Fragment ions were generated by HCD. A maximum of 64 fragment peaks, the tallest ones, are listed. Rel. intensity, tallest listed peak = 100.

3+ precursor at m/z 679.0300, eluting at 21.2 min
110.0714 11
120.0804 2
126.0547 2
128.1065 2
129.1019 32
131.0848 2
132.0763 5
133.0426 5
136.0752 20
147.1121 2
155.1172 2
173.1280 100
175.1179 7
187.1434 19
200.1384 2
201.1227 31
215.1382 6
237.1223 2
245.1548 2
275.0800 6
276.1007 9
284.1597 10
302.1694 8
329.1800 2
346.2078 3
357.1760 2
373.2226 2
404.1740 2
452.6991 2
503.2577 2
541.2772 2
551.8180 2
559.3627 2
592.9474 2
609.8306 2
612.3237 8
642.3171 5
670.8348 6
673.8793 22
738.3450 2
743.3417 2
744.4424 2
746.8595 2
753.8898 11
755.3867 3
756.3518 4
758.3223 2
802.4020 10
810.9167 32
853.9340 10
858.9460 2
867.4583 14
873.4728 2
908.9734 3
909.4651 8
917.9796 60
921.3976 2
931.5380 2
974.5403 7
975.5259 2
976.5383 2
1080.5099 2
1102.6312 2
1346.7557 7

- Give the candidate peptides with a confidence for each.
  TVTINC(cam)PFKTENAQKRK [secure]

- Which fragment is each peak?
  y1 = 147.1121; y4 = 559.3627; y6 = 744.4424; y8 = 974.5403; y9 = 1102.6312; y9^2 = 551.8180; y11 = 1346.7557; y11^2 = 673.8793; y12^2 = 753.8898; y13^2 = 810.9167; y14^2 = 867.4583; y15^2 = 917.9796; y15^3 = 612.3237; b2 = 201.1227; b3 = 302.1694; y1-18 = 129.1019; y13-17^2 = 802.4020; y14-17^2 = 858.9460; y15-18^2 = 908.9734; y15-17^2 = 909.4651; b3-18 = 284.1597; a2 = 173.1280; internal TI-28 = 187.1434; internal TI = 215.1382; internal NC(cam) = 275.0800; internal TIN = 329.1800; internal PFK = 373.2226; immonium F = 120.0804; immonium C(cam) = 133.0426